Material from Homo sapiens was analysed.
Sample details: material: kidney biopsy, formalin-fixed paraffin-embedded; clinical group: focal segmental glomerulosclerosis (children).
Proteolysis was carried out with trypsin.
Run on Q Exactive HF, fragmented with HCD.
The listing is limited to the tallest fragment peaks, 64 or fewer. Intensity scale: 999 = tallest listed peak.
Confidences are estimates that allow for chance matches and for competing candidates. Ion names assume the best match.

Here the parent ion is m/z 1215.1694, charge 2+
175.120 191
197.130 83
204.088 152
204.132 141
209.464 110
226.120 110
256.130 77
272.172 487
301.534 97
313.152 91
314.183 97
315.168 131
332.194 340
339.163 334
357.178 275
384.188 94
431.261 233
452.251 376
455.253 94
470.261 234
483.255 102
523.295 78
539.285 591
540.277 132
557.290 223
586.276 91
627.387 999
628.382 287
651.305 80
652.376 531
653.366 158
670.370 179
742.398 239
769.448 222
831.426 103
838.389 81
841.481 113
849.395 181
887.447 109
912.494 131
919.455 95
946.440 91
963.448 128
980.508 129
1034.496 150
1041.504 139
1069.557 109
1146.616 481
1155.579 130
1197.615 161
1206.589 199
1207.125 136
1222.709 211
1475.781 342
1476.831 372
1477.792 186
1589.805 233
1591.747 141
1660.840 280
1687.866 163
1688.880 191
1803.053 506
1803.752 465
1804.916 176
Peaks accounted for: 197.130 [internal PV], 204.132 [y_2], 256.130 [b_2], 314.183 [y_3-H2O], 315.168 [y_3-NH3], 332.194 [y_3], 339.163 [b_3-H2O], 357.178 [b_3], 431.261 [y_4], 452.251 [b_4-H2O], 470.261 [b_4], 539.285 [b_5-H2O], 540.277 [b_5-NH3], 557.290 [b_5], 627.387 [y_6], 652.376 [b_6-H2O], 670.370 [b_6], 742.398 [y_7], 769.448 [b_7], 841.481 [y_8], 1475.781 [y_14], 1589.805 [y_15], 1660.840 [y_16]
Proposed peptide: (+27.99)-NITLSLVANPSHLEAVDPVVQGK
Match confidence: 0.90
Molecular formula: C107H177N29O35 | Precursor mass error: +11.5 ppm | Bond coverage: 14 of 22 | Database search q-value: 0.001 | Protein: 2-oxoglutarate dehydrogenase-like, mitochondrial (OGDHL, Q9ULD0) | Position in protein: 352-374